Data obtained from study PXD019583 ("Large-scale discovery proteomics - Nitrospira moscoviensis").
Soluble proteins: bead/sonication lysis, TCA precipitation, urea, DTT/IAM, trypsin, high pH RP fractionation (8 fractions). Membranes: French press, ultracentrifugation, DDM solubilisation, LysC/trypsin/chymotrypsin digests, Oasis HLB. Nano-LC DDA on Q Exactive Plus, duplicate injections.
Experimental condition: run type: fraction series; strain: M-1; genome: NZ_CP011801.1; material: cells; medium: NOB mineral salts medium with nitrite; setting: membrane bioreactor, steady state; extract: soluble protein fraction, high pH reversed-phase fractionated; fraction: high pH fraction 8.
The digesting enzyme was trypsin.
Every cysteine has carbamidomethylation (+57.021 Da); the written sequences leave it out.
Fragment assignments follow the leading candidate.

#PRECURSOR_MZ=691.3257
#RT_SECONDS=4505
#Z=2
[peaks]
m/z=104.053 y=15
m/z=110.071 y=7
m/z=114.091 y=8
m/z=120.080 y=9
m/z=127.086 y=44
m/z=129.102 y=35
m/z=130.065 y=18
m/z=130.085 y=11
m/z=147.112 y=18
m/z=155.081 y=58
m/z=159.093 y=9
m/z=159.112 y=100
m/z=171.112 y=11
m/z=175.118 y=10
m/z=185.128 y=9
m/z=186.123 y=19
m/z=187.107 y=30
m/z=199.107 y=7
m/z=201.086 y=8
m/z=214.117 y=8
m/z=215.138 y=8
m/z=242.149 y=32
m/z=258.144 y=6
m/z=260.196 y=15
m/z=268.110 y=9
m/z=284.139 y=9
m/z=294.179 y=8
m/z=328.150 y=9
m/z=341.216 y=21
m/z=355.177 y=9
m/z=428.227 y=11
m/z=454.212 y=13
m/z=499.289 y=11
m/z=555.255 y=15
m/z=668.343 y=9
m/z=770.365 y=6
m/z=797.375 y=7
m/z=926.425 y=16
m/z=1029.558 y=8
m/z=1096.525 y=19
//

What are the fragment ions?
147.112 y1 +K | 294.179 y2 +F | 454.212 y3 +C | 555.255 y4 +T | 668.343 y5 +L | 797.375 y6 +E | 926.425 y7 +E | 1096.525 y9 +GL | 155.081 b2 +GP | 129.102 y1-H2O | 130.085 y1-NH3 | 268.110 b3-H2O | 127.086 a2 | 104.053 imm M | 120.080 imm F

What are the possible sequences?
  GPMGLEELTCFK (prob. 99%)

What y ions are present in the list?
y1, y2, y3, y4, y5, y6, y7 and y9.

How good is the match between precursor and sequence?
That is an error of -3.6 ppm, since the calculated m/z is 691.3282.

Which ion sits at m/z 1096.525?
You are looking at y9 at m/z 1096.525, which corresponds to the last 9 residues (GLEELTCFK), charge 1+.

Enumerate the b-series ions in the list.
b2.